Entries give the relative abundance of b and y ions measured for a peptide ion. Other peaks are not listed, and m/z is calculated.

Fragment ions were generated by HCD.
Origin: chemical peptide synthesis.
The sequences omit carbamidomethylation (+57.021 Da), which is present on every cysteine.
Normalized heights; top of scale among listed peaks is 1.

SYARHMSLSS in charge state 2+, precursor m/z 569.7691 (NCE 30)
106.0499 0.11 = y1
193.0819 0.32 = y2
251.1026 0.09 = b2
306.1660 0.04 = y3
308.1535 0.03 = b5²⁺
322.1397 0.01 = b3
373.6738 0.18 = b6²⁺
393.1980 0.02 = y4
417.1898 1.00 = b7²⁺
444.7214 0.04 = y8²⁺
473.7318 0.48 = b8²⁺
478.2408 0.08 = b4
517.2478 0.49 = b9²⁺
526.2531 0.08 = y9²⁺
615.2997 0.21 = b5
661.2974 0.02 = y6
746.3403 0.26 = b6
817.3985 0.05 = y7
833.3723 0.25 = b7
888.4356 0.16 = y8
946.4564 0.19 = b8
1033.4884 0.02 = b9
1051.4989 0.01 = y9

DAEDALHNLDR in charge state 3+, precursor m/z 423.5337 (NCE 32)
175.1190 0.93 = y1
187.0713 0.44 = b2
259.1401 0.03 = y4²⁺
290.1459 0.08 = y2
316.1139 0.18 = b3
327.6695 0.88 = y5²⁺
384.2116 0.20 = y6²⁺
403.2299 0.17 = y3
419.7301 0.14 = y7²⁺
477.2436 0.34 = y8²⁺
517.2729 0.94 = y4
541.7649 0.18 = y9²⁺
577.2834 0.05 = y10²⁺
654.3318 1.00 = y5
767.4158 0.14 = y6
838.4530 0.13 = y7
953.4799 0.09 = y8

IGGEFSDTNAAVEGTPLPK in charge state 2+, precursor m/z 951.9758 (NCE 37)
147.1128 0.12 = y1
171.1128 0.13 = b2
228.1343 0.21 = b3
244.1656 1.00 = y2
357.1768 0.10 = b4
357.2496 0.04 = y3
454.3024 0.40 = y4
555.3501 0.04 = y5
612.3715 0.13 = y6
706.3043 0.02 = b7
741.4141 0.13 = y7
840.4825 0.10 = y8
911.5197 0.09 = y9
982.5568 0.06 = y10
1096.5997 0.04 = y11
1197.6473 0.04 = y12
1312.6743 0.02 = y13
1399.7063 0.03 = y14

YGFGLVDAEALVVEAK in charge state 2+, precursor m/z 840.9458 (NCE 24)
147.1128 0.15 = y1
218.1499 0.16 = y2
221.0921 0.06 = b2
347.1925 0.13 = y3
368.1605 0.09 = b3
425.1819 0.15 = b4
446.2609 0.26 = y4
538.2660 0.45 = b5
545.3293 0.09 = y5
637.3344 0.30 = b6
658.4134 0.09 = y6
729.4505 0.16 = y7
730.9034 0.15 = y14²⁺
759.4141 0.08 = y15²⁺
858.4931 0.27 = y8
929.5302 0.29 = y9
1044.5571 1.00 = y10
1143.6256 0.91 = y11
1256.7096 0.14 = y12
1313.7311 0.29 = y13

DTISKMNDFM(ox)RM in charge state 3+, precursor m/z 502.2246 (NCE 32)
150.0583 0.65 = y1
217.0819 0.33 = b2
453.1948 0.36 = y3
544.7379 0.42 = y8²⁺
588.2540 1.00 = y9²⁺
600.2572 0.32 = b10²⁺
600.2632 0.32 = y4
644.7960 0.34 = y10²⁺
715.2902 0.25 = y5
829.3331 0.30 = y6
960.3736 0.64 = y7

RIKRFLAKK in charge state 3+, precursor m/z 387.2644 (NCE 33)
147.1128 0.36 = y1
275.2078 0.06 = y2
277.6979 0.13 = b4²⁺
398.2874 0.07 = b3
407.7741 0.11 = b6²⁺
443.2927 0.48 = b7²⁺
507.3402 1.00 = b8²⁺

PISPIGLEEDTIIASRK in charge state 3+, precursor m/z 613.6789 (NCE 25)
147.1128 0.07 = y1
211.1441 0.30 = b2
287.6872 0.02 = y5²⁺
298.1761 0.21 = b3
303.2139 0.01 = y2
390.2459 0.02 = y3
394.7531 0.02 = y7²⁺
461.2831 0.09 = y4
508.3130 0.03 = b5
565.3344 0.02 = b6
574.3671 0.12 = y5
581.3091 0.02 = y10²⁺
637.8512 0.01 = y11²⁺
666.3619 0.08 = y12²⁺
678.4185 0.03 = b7
687.4512 0.03 = y6
722.9039 0.03 = y13²⁺
771.4303 0.38 = y14²⁺
814.9464 1.00 = y15²⁺
871.4883 0.08 = y16²⁺
903.5258 0.02 = y8
1152.5782 0.03 = b11
1161.6110 0.01 = y10

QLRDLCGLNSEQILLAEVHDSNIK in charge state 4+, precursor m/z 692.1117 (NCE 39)
147.1128 0.80 = y1
242.1499 0.39 = b2
260.1969 0.23 = y2
357.1825 0.15 = y6²⁺
422.2107 0.11 = b7²⁺
461.2718 0.39 = y4
506.7565 0.14 = y9²⁺
513.2780 0.24 = b4
563.2986 0.21 = y10²⁺
576.2988 0.40 = y5
619.8406 0.11 = y11²⁺
626.3621 0.14 = b5
713.3577 0.67 = y6
740.4119 0.09 = y13²⁺
786.3927 0.19 = b6
812.4261 0.40 = y7
843.4141 1.00 = b7
941.4687 0.27 = y8
956.4982 0.38 = b8
1012.5058 0.47 = y9
1070.5388 0.11 = y19²⁺
1070.5411 0.11 = b9
1125.5898 0.32 = y10
1238.6740 0.17 = y11

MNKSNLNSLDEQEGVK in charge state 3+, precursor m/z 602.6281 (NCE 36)
147.1128 0.20 = y1
246.0907 0.08 = b2
246.1812 0.02 = y2
303.2027 0.29 = y3
374.1856 0.02 = b3
432.2453 0.21 = y4
461.2177 0.02 = b4
560.3038 0.17 = y5
575.2606 0.11 = b5
688.3447 0.10 = b6
689.3464 0.34 = y6
802.3876 0.02 = b7
804.3734 1.00 = y7
889.4196 0.06 = b8
917.4575 0.25 = y8
1004.4895 0.22 = y9
1118.5323 0.06 = y10

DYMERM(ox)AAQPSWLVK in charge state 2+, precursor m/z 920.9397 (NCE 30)
147.1128 0.56 = y1
246.1812 0.63 = y2
279.0975 0.10 = b2
359.2653 0.38 = y3
545.3446 0.28 = y4
556.7286 0.22 = b9²⁺
605.2550 0.11 = b10²⁺
648.7710 0.14 = b11²⁺
651.8530 0.12 = y11²⁺
729.4294 0.61 = y6
741.8107 0.11 = b12²⁺
798.3527 0.13 = b13²⁺
847.8869 0.09 = b14²⁺
863.4262 0.39 = y14²⁺
984.3914 0.22 = b8
1112.4500 1.00 = b9
1296.5348 0.20 = b11
1482.6140 0.11 = b12